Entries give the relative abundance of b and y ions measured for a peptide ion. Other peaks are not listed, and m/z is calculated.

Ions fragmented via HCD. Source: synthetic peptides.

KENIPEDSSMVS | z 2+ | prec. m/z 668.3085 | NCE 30
BEGIN PEAKS
106.050: 50 = y1+
205.118: 290 = y2+
258.145: 60 = b2+
336.159: 20 = y3+
372.188: 40 = b3+
413.701: 30 = b7++
457.217: 30 = b8++
485.272: 669 = b4+
500.733: 60 = b9++
566.253: 60 = b10++
582.325: 30 = b5+
615.787: 20 = b11++
711.367: 60 = b6+
826.394: 70 = b7+
851.345: 270 = y8+
913.426: 60 = b8+
964.429: 50 = y9+
1000.458: 589 = b9+
1131.499: 999 = b10+
1230.567: 40 = b11+
END PEAKS

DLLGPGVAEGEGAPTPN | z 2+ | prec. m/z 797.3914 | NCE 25
BEGIN PEAKS
133.061: 20 = y1+
229.118: 80 = b2+
230.114: 999 = y2+
331.161: 30 = y3+
342.202: 40 = b3+
399.224: 30 = b4+
428.214: 260 = y4+
499.251: 20 = y5+
553.298: 10 = b6+
556.273: 40 = y6+
652.366: 110 = b7+
685.315: 10 = y7+
723.404: 40 = b8+
742.337: 50 = y8+
852.446: 50 = b9+
871.379: 20 = y9+
909.468: 10 = b10+
942.416: 60 = y10+
1038.510: 40 = b11+
1095.532: 20 = b12+
1166.569: 140 = b13+
1195.559: 20 = y13+
1252.580: 40 = y14+
1364.669: 60 = b15+
1365.664: 20 = y15+
END PEAKS

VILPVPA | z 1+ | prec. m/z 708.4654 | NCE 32
BEGIN PEAKS
187.108: 999 = y2+
213.160: 260 = b2+
286.176: 20 = y3+
326.244: 120 = b3+
383.229: 120 = y4+
423.297: 120 = b4+
496.313: 40 = y5+
522.365: 40 = b5+
END PEAKS

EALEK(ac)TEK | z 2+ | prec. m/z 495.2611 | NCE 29
BEGIN PEAKS
147.113: 160 = y1+
201.087: 190 = b2+
276.155: 110 = y2+
314.171: 20 = b3+
338.679: 40 = y5++
377.203: 539 = y3+
395.221: 420 = y6++
430.740: 30 = y7++
547.309: 779 = y4+
676.351: 999 = y5+
789.435: 529 = y6+
860.472: 70 = y7+
END PEAKS

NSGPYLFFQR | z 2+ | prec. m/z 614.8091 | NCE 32
BEGIN PEAKS
175.119: 160 = y1+
202.082: 500 = b2+
259.104: 90 = b3+
303.178: 110 = y2+
356.156: 10 = b4+
450.246: 380 = y3+
485.761: 270 = y7++
514.272: 30 = y8++
597.314: 999 = y4+
710.398: 609 = y5+
873.462: 300 = y6+
970.515: 440 = y7+
1027.536: 400 = y8+
1114.568: 40 = y9+
END PEAKS

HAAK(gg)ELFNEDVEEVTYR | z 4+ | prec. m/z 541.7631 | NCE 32
BEGIN PEAKS
175.119: 210 = y1+
209.103: 110 = b2+
220.119: 30 = y3++
269.653: 20 = y4++
280.140: 40 = b3+
338.182: 280 = y2+
382.706: 30 = b6++
439.230: 999 = y3+
456.240: 40 = b7++
513.262: 80 = b8++
522.278: 40 = b4+
538.298: 589 = y4+
577.783: 100 = b9++
627.286: 70 = y10++
635.297: 420 = b10++
651.321: 110 = b5+
667.341: 579 = y5+
676.329: 90 = y16+++
684.831: 100 = b11++
749.352: 50 = b12++
764.405: 130 = b6+
796.384: 210 = y6+
895.452: 30 = y7+
911.473: 190 = b7+
1010.479: 30 = y8+
1025.516: 40 = b8+
1154.559: 40 = b9+
1269.586: 50 = b10+
END PEAKS

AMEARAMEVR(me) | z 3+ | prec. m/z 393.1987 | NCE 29
BEGIN PEAKS
189.135: 170 = y1+
203.085: 60 = b2+
288.203: 310 = y2+
388.216: 30 = y6++
417.246: 60 = y3+
423.734: 400 = y7++
488.256: 999 = y8++
548.286: 40 = y4+
553.776: 430 = y9++
559.266: 80 = b5+
619.323: 100 = y5+
END PEAKS

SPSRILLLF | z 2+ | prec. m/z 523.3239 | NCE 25
BEGIN PEAKS
166.086: 440 = y1+
185.092: 10 = b2+
279.170: 320 = y2+
327.700: 50 = b6++
384.242: 320 = b7++
392.254: 30 = y3+
428.225: 20 = b4+
440.784: 220 = b8++
479.808: 20 = y8++
541.309: 50 = b5+
654.393: 260 = b6+
767.477: 999 = b7+
861.556: 30 = y7+
880.561: 619 = b8+
END PEAKS

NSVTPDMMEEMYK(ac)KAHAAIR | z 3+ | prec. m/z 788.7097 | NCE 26
BEGIN PEAKS
175.119: 20 = y1+
202.082: 160 = b2+
301.151: 180 = b3+
359.240: 10 = y3+
402.198: 140 = b4+
430.277: 20 = y4+
550.322: 10 = y9++
567.336: 40 = y5+
638.373: 20 = y6+
680.364: 20 = y11++
744.885: 40 = y12++
810.405: 40 = y13++
875.925: 100 = y14++
933.439: 60 = y15++
936.574: 20 = y8+
981.965: 999 = y16++
1032.489: 559 = y17++
1082.023: 180 = y18++
1125.539: 20 = y19++
END PEAKS

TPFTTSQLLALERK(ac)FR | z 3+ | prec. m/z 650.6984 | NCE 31
BEGIN PEAKS
175.119: 20 = y1+
199.108: 80 = b2+
346.176: 70 = b3+
447.224: 20 = b4+
481.283: 20 = y7++
594.367: 30 = y9++
648.394: 20 = y4+
658.396: 90 = y10++
701.912: 270 = y11++
752.436: 569 = y12++
802.960: 999 = y13++
876.494: 989 = y14++
925.020: 100 = y15++
END PEAKS